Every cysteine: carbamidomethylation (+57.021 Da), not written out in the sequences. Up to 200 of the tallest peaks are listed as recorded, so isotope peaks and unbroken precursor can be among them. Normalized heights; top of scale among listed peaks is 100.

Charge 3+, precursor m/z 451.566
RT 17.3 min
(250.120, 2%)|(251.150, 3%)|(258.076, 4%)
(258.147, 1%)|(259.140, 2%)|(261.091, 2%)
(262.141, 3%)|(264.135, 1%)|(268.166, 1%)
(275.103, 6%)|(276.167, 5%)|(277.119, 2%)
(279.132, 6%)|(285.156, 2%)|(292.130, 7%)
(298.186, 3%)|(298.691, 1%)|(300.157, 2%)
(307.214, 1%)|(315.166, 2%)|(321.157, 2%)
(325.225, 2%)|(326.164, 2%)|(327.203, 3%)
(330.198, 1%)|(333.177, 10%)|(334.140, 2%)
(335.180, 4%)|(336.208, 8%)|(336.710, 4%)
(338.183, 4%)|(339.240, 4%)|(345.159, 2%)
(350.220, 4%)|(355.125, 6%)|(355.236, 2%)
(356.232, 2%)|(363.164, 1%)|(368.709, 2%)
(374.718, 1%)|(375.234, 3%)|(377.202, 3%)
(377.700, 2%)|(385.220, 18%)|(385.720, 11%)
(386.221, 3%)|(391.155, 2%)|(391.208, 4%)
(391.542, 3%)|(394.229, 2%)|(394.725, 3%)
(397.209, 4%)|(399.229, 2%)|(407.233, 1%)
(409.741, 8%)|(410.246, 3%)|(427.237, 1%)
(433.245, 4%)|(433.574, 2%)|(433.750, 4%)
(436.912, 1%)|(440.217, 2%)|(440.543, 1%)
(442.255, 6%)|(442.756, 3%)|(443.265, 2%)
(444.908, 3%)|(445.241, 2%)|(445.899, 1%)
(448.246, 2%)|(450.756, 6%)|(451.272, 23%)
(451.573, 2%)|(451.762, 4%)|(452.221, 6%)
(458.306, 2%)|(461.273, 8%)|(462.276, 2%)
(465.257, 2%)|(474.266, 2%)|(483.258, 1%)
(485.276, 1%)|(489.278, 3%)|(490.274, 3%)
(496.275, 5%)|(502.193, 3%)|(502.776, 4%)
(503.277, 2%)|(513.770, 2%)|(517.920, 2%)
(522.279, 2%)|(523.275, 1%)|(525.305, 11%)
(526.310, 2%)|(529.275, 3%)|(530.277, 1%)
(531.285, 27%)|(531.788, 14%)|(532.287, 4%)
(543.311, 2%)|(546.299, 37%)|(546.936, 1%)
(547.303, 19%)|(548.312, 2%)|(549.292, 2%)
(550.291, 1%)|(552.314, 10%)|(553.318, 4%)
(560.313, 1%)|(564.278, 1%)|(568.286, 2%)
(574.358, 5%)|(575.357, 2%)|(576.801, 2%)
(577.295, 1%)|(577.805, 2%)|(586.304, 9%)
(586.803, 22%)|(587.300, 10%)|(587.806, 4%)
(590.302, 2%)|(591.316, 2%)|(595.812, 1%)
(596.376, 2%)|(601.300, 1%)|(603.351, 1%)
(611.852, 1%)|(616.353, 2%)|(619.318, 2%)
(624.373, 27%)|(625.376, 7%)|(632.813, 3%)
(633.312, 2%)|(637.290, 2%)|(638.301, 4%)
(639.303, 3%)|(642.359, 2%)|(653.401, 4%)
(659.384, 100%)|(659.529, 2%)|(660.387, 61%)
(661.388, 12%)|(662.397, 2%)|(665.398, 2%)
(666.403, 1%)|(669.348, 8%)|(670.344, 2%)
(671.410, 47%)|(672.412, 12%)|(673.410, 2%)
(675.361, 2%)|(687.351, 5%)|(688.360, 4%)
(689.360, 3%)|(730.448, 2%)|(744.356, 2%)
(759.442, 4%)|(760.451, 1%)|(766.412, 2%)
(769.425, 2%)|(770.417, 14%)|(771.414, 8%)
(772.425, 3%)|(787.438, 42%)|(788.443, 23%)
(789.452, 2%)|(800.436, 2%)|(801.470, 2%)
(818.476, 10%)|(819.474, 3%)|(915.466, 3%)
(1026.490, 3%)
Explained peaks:
262.141 → y2
333.177 → y3
461.273 → y4
574.358 → y5
671.410 → y6
336.208 → y6^2
818.476 → y7
409.741 → y7^2
474.266 → y8^2
502.776 → y9^2
531.285 → y10^2
292.130 → b2
315.166 → y3-18
443.265 → y4-18
653.401 → y6-18
327.203 → y6-18^2
465.257 → y8-18^2
522.279 → y10-18^2
586.304 → y11-18^2
586.803 → y11-17^2
275.103 → b2-17
264.135 → a2
321.157 → a3
334.140 → int. GEF
339.240 → int. PLK
525.305 → int. PLKAD
336.710 → y6^2 isotope
410.246 → y7^2 isotope
462.276 → y4 isotope
503.277 → y9^2 isotope
526.310 → int. PLKAD isotope
531.788 → y10^2 isotope
532.287 → y10^2 2nd isotope
575.357 → y5 isotope
587.300 → y11-17^2 isotope
587.806 → y11-17^2 2nd isotope
672.412 → y6 isotope
673.410 → y6 2nd isotope
819.474 → y7 isotope
Ranking:
1. YQGGEFPLKADK | 0.99
Calculated mass: 1351.6772 Da; Explained intensity: 28%; Backbone bonds with an ion: 9 of 11; From protein: FHA domain protein (MXAN_2001, Q1DAT7); Residues: 16-27

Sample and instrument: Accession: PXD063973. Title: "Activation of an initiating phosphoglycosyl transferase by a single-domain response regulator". The sample derives from Myxococcus xanthus DK 1622. Conditions of this sample: strain: DK1622 background; material: cells. Proteins were subjected to digestion with trypsin. The instrument was Orbitrap Exploris 480, and the fragmentation method was HCD.